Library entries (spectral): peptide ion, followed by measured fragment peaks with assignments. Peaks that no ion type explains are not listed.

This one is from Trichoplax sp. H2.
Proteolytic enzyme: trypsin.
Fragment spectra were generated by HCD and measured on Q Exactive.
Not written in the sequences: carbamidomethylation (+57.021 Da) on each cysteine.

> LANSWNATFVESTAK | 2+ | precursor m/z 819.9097
120.0804 30 imm. F
129.1022 100 y1-H2O
147.1122 34 y1
157.1332 44 a2
159.0907 28 imm. W
185.1286 85 b2
186.0874 26 int AN
202.0821 24 int NS
218.1494 18 y2
299.1713 25 b3
386.2027 26 b4
406.2299 33 y4
882.4592 25 y8
935.4789 26 y9-H2O
953.4921 34 y9
1067.5292 35 y10
1253.6254 46 y11
How sure: very high, 99%

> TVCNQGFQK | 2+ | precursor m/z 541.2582
84.0450 7 imm. Q-NH3
84.0813 13 imm. K-NH3
87.0557 2 imm. N
101.0712 11 imm. Q
120.0810 2 imm. F
129.1021 22 y1-H2O
130.0861 5 y1-NH3
133.0429 17 imm. C(cam)
147.1127 10 y1
173.1283 100 a2
201.1227 13 b2
243.1092 2 int NQ
258.1442 1 y2-NH3
260.1054 2 int VC
275.0808 2 int CN
275.1707 1 y2
276.1346 1 int FQ
300.1284 1 int NQG
441.2006 2 y7++
479.2604 6 y4
590.2916 2 y5-NH3
607.3194 3 y5
721.3604 6 y6
864.3629 2 y7-NH3
881.3906 19 y7
How sure: very high, 99%

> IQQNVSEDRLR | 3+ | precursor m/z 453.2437
72.0814 14 imm. V
84.0448 17 imm. E-H2O
86.0969 100 imm. L/I
87.0559 3 imm. N
88.0398 3 imm. D
101.0713 8 imm. Q
102.0553 13 imm. E
175.1186 8 y1
222.6552 4 y3++
225.1222 1 b2-NH3
242.1488 5 b2
379.2046 1 y6-H2O++
388.2050 5 y6++
494.7607 3 y8++
549.7842 3 y9-H2O++
550.2802 5 y9-NH3++
558.7900 7 y9++
613.8103 1 y10-H2O++
614.3055 6 y10-NH3++
622.8220 2 y10++
How sure: very high, 99%

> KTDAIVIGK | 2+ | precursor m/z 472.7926
72.0814 65 imm. V
74.0607 16 imm. T
84.0813 100 imm. K-NH3
86.0970 51 imm. L/I
88.0398 7 imm. D
101.1077 4 a1
129.1023 93 y1-H2O
130.0864 19 y1-NH3
147.1128 26 y1
186.1236 11 y2-H2O
204.1349 24 y2
230.1496 3 b2
317.2180 8 y3
416.2872 3 y4
463.7887 3 precursor-H2O++
464.2793 16 precursor-NH3++
529.3731 3 y5
628.3627 2 b6
816.4754 7 y8
How sure: very high, 99%

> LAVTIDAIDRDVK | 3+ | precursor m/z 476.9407
129.1023 73 y1-H2O
130.0863 43 y1-NH3
147.1125 69 y1
157.1333 100 a2
185.1283 87 b2
228.1715 7 y2-H2O
246.1803 72 y2
254.1486 6 int AVT-H2O
272.1598 7 int AVT
296.1952 5 int VTI-H2O
314.2070 11 int VTI
330.1656 11 int TID
517.3069 14 y4
522.7866 14 y9++
573.3118 32 y10++
622.8423 7 y11++
632.3311 6 y5
658.3651 5 y12++
745.4153 6 y6
816.4572 15 y7
913.4568 6 y8-H2O
931.4781 39 y8
1044.5568 13 y9
1145.6118 5 y10
How sure: very high, 99%